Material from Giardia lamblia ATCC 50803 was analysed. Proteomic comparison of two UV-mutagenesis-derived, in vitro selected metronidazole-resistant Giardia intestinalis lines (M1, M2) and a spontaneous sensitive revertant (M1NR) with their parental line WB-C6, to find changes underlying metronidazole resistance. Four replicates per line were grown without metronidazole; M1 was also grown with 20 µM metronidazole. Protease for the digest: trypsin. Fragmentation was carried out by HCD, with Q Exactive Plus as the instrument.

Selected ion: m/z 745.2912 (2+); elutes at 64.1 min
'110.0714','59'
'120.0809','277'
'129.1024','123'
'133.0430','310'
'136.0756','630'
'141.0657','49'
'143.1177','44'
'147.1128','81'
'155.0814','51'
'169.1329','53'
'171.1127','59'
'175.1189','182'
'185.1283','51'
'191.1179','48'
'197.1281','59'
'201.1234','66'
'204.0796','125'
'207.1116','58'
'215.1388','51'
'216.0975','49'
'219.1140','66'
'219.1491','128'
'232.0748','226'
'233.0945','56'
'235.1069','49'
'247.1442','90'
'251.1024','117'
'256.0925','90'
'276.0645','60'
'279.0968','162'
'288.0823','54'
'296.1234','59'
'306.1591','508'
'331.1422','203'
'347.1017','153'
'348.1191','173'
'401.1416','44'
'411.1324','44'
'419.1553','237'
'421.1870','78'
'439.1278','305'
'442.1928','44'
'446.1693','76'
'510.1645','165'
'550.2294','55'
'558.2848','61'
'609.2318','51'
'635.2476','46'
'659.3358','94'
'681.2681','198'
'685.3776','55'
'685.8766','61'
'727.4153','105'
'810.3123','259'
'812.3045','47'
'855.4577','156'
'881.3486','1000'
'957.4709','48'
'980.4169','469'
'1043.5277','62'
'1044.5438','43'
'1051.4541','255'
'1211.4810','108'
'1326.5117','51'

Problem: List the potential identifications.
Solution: YDC(cam)AVAEMEDMR
Match confidence: almost certain, 99%

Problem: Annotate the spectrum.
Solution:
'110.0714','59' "?"
'120.0809','277' "?"
'129.1024','123' "?"
'133.0430','310' "Imm-C(cam)"
'136.0756','630' "Imm-Y"
'141.0657','49' "?"
'143.1177','44' "internal AV-CO"
'147.1128','81' "?"
'155.0814','51' "?"
'169.1329','53' "?"
'171.1127','59' "internal AV"
'175.1189','182' "y1"
'185.1283','51' "?"
'191.1179','48' "?"
'197.1281','59' "?"
'201.1234','66' "?"
'204.0796','125' "internal C(cam)A-CO"
'207.1116','58' "?"
'215.1388','51' "?"
'216.0975','49' "?"
'219.1140','66' "?"
'219.1491','128' "?"
'232.0748','226' "internal C(cam)A"
'233.0945','56' "?"
'235.1069','49' "?"
'247.1442','90' "?"
'251.1024','117' "a2"
'256.0925','90' "?"
'276.0645','60' "internal DC(cam)"
'279.0968','162' "b2"
'288.0823','54' "?"
'296.1234','59' "?"
'306.1591','508' "y2"
'331.1422','203' "internal C(cam)AV"
'347.1017','153' "internal DC(cam)A"
'348.1191','173' "?"
'401.1416','44' "?"
'411.1324','44' "a3"
'419.1553','237' "?"
'421.1870','78' "y3"
'439.1278','305' "b3"
'442.1928','44' "?"
'446.1693','76' "internal DC(cam)AV"
'510.1645','165' "b4"
'550.2294','55' "y4"
'558.2848','61' "?"
'609.2318','51' "b5"
'635.2476','46' "?"
'659.3358','94' "?"
'681.2681','198' "y5"
'685.3776','55' "?"
'685.8766','61' "?"
'727.4153','105' "?"
'810.3123','259' "y6"
'812.3045','47' "?"
'855.4577','156' "?"
'881.3486','1000' "y7"
'957.4709','48' "?"
'980.4169','469' "y8"
'1043.5277','62' "?"
'1044.5438','43' "?"
'1051.4541','255' "y9"
'1211.4810','108' "y10"
'1326.5117','51' "y11"

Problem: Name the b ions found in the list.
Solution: b2, b3, b4 and b5.

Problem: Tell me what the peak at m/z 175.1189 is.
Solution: The peak at m/z 175.1189 comes from y1, that is, the last residue (R), charge 1+.

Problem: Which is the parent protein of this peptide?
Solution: Axoneme-associated protein GASP-180 (GL50803_0061565, A0A644EY22, Giardia intestinalis), residues 762 to 773 (not unique: other genes encoding it, 1).

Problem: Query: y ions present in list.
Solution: y1, y2, y3, y4, y5, y6, y7, y8, y9, y10 and y11.